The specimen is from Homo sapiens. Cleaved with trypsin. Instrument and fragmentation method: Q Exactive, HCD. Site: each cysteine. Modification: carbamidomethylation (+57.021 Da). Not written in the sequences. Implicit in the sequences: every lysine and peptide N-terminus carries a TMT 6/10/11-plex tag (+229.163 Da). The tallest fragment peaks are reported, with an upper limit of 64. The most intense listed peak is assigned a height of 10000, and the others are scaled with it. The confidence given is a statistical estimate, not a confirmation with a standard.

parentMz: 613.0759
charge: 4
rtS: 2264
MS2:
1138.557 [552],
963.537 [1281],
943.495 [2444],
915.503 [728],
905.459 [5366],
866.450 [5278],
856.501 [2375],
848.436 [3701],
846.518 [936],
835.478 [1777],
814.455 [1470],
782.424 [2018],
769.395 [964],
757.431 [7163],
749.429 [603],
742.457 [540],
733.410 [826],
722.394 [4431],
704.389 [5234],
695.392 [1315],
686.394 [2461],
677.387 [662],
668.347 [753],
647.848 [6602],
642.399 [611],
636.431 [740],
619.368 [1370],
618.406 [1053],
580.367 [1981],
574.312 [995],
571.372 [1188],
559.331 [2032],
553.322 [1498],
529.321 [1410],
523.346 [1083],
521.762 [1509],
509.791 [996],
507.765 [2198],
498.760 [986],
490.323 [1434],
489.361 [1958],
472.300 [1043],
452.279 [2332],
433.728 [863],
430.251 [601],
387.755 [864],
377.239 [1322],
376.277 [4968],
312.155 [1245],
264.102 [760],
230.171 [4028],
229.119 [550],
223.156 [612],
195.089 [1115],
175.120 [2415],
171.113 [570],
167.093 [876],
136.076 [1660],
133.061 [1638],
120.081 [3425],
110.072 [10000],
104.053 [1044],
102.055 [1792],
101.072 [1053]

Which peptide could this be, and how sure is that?
FIEGGDGHLFEDEEIKR - secure

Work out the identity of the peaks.
- imm. H, 110.07
- y8++, 647.85
- b7, 905.46
- y9++, 704.39
- tag ion, 230.17
- b6, 848.44
- imm. F, 120.08
- y1, 175.12
- y5++, 452.28
- imm. E, 102.06
- b8++, 521.76
- b2, 490.32
- b3, 619.37
- b1, 377.24
- y6++, 509.79
- y7++, 574.31
- y4++, 387.76
- b5, 733.41

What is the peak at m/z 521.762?
m/z: 521.762 | Ion: b8++ | Description: the first 8 residues (FIEGGDGH), charge 2+